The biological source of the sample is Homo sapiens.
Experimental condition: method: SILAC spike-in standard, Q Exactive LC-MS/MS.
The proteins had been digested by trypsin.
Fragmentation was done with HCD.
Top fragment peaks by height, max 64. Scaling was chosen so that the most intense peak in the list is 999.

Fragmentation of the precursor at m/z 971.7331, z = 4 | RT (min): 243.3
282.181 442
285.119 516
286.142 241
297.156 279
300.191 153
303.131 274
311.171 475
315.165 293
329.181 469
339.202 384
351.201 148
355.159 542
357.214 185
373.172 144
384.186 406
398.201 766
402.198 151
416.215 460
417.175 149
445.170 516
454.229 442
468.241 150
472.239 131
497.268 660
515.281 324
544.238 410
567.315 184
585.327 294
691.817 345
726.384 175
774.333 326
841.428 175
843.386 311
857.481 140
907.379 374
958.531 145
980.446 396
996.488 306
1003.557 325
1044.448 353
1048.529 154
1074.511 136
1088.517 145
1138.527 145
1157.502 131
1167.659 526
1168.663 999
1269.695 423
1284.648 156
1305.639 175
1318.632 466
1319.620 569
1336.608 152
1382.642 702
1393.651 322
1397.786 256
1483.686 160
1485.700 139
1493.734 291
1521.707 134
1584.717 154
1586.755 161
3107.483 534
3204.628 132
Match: LSQSVIDGVTVLGGQFHDYGLLTTPQLHYM(+15.99)VYC(+57.02)R [probable, 90%]
Modified residues: oxidation on M30 and carbamidomethylation on C33
Theoretical neutral mass: 3882.9073 Da
Intensity explained: 47%
Backbone bonds with an ion: 11 of 33
Species: Homo sapiens
Observed mass: 3882.903 Da
Fragment assignments: 282.181 [internal SVI-H2O] | 285.119 [internal SQS-H2O] | 286.142 [internal IDG] | 297.156 [internal QSV-H2O] | 300.191 [internal SVI] | 303.131 [internal SQS] | 311.171 [b3-H2O] | 315.165 [internal QSV] | 329.181 [b3] | 339.202 [internal PQL] | 357.214 [internal GVTV] | 373.172 [internal DGVT] | 398.201 [b4-H2O] | 402.198 [internal SQSV] | 416.215 [b4] | 497.268 [b5-H2O] | 515.281 [b5] | 691.817 [y10^2] | 907.379 [y6] | 1044.448 [y7] | 1157.502 [y8] | 1269.695 [b13] | 1318.632 [y10-CH4SO] | 1336.608 [y22^2] | 1382.642 [y10] | 1483.686 [y11] | 1584.717 [y12]